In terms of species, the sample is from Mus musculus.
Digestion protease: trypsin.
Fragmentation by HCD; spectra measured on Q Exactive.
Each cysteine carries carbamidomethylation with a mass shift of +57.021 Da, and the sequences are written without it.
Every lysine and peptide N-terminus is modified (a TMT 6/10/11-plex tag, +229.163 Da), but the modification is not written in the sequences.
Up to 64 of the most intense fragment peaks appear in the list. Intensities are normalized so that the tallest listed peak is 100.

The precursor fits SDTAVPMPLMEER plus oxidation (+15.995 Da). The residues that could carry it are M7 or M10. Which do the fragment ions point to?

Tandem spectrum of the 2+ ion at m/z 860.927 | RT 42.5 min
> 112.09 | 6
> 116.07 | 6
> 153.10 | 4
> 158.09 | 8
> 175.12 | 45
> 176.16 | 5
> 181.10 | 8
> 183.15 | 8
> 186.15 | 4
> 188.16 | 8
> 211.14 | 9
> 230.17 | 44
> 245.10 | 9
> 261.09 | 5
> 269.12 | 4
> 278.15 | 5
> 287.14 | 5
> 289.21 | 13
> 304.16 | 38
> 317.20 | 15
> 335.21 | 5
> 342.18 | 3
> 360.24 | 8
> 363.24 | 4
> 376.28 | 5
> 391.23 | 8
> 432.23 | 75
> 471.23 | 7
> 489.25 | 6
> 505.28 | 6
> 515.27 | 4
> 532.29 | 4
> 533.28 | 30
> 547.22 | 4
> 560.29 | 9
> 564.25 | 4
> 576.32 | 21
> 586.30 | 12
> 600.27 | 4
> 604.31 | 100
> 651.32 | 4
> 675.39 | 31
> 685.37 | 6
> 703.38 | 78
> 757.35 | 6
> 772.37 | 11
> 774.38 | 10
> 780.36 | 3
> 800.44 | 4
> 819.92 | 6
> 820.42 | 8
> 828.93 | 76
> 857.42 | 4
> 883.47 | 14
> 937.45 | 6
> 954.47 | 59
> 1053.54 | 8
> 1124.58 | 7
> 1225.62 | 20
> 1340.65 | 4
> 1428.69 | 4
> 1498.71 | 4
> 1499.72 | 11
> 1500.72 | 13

Localization to M7 is in line with y4 at 564.25 and y6 at 774.38; localization to M10 is not. Site: M7. Peptide: SDTAVPM[Oxidation]PLMEER.

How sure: 99%
Peak identities: 112.09 is Imm-R-NH3; 158.09 is y1-NH3; 175.12 is y1; 183.15 is int. PL-CO; 211.14 is int. PL; 230.17 is cleaved tag; 245.10 is int. PM[Oxidation]; 261.09 is int. ME; 287.14 is y2-NH3; 289.21 is a1; 304.16 is y2; 317.20 is b1; 342.18 is int. PLM; 432.23 is b2; 471.23 is int. PLME; 505.28 is a3; 515.27 is b3-H2O; 533.28 is b3; 547.22 is y4-NH3; 564.25 is y4; 576.32 is a4; 586.30 is b4-H2O; 600.27 is int. PLMEE; 604.31 is b4; 675.39 is a5; 685.37 is b5-H2O; 703.38 is b5; 757.35 is y6-NH3; 774.38 is y6; 800.44 is b6; 828.93 is precursor-CH4SO(2+); 857.42 is y7-CH4SO; 883.47 is b7-CH4SO; 954.47 is y8-CH4SO; 1053.54 is y9-CH4SO; 1124.58 is y10-CH4SO; 1225.62 is y11-CH4SO; 1340.65 is y12-CH4SO